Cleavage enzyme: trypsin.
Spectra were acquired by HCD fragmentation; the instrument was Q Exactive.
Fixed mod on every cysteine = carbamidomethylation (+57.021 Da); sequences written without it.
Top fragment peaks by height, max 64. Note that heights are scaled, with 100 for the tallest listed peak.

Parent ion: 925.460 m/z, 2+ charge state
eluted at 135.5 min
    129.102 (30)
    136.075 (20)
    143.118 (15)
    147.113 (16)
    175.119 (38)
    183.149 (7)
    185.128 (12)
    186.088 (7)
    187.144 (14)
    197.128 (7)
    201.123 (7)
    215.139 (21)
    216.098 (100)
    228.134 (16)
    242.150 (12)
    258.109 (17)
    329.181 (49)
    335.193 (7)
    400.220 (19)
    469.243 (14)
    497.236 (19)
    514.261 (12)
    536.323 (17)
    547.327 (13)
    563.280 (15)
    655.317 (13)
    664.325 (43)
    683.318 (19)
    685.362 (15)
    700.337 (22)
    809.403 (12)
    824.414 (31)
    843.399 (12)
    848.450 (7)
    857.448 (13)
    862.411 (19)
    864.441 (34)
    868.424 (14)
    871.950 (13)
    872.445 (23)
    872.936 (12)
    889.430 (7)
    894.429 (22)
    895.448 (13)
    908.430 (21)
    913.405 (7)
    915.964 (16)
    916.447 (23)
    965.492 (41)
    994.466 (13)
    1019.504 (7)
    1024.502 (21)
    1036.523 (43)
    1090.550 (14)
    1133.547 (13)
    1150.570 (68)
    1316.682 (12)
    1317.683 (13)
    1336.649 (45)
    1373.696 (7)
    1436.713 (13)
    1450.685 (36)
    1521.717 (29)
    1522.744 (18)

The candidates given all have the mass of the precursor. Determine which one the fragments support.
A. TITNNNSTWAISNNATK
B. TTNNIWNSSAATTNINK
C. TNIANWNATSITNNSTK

Answer: C

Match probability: 99%
Annotated peaks: 129.102 y1-H2O, 147.113 y1, 185.128 internal-IA, 186.088 internal-AN, 187.144 internal-IT-CO, 197.128 internal-IT-H2O, 201.123 internal-SI, 215.139 internal-IT, 216.098 b2, 228.134 internal-NI, 329.181 b3, 335.193 y3, 400.220 b4, 497.236 b5-NH3, 514.261 b5, 563.280 y5, 664.325 y6, 683.318 b6-NH3, 700.337 b6, 809.403 y15-NH3^2, 864.441 y8, 916.447 precursor-H2O^2, 965.492 y9, 1019.504 y10-NH3, 1036.523 y10, 1133.547 y11-NH3, 1150.570 y11, 1336.649 y12, 1450.685 y13, 1521.717 y14